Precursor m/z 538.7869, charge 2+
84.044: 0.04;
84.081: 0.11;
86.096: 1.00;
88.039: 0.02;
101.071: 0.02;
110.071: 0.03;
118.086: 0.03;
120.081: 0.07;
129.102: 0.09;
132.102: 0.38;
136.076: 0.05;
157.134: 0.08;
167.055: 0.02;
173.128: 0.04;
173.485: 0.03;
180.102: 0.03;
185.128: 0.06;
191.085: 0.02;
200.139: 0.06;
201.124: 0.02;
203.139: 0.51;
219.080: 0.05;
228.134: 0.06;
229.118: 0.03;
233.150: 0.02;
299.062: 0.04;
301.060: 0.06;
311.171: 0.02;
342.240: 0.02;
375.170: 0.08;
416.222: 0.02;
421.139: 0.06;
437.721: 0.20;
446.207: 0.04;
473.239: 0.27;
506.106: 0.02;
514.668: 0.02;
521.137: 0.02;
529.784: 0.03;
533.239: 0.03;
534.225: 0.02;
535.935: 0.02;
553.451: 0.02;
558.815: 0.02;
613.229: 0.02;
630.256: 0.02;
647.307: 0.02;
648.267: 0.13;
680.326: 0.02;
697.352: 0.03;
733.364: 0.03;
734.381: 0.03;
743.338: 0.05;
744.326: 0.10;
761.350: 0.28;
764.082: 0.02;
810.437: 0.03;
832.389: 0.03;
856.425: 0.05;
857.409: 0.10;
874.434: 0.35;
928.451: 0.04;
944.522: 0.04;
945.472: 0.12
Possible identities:
#1 NLM[+15.9949]ASDLIAL: 99%
Molecular formula: C46H81N11O16S | Monoisotopic mass: 1075.5583 Da | Precursor mass error: +0.8 ppm | Explained intensity: 70% | Bond coverage: 8 of 9 | Protein: Polypeptide N-acetylgalactosaminyltransferase 13 (GALNT13, Q8IUC8) | Order taken from the database: N1-L2
Peaks accounted for: 86.10 -> imm. L/I; 203.14 -> y2; 132.10 -> y1; 874.43 -> b8; 761.35 -> b7; 648.27 -> b6; 945.47 -> b9; 857.41 -> b8-NH3; 744.33 -> b7-NH3; 375.17 -> b3; 421.14 -> int. M[+15.9949]ASD; 200.14 -> a2; 228.13 -> b2; 185.13 -> y2-H2O; 219.08 -> int. M[+15.9949]A; 743.34 -> b7-H2O; 856.43 -> b8-H2O; 446.21 -> b4; 928.45 -> b9-NH3; 229.12 -> int. DL; 697.35 -> b7-CH4SO; 529.78 -> p-H2O++; 810.44 -> b8-CH4SO; 533.24 -> b5; 311.17 -> b3-CH4SO; 201.12 -> int. DL-CO; 630.26 -> b6-H2O; 88.04 -> imm. D; 191.09 -> int. M[+15.9949]A-CO

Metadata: Organism of origin: Homo sapiens. Recorded for this sample: run type: fraction series; strain: SK-N-MC expressing HLA-A*02:01; material: cells; health: Ewing sarcoma; treatment: interferon gamma; dose: 100 IU/mL; time: 24 h; extract: HLA class I peptides (bb7.2 immunoprecipitation); fraction: 5. The peptides went into the measurement without being digested by a protease. Mass spectrometer Orbitrap Fusion, fragmentation HCD.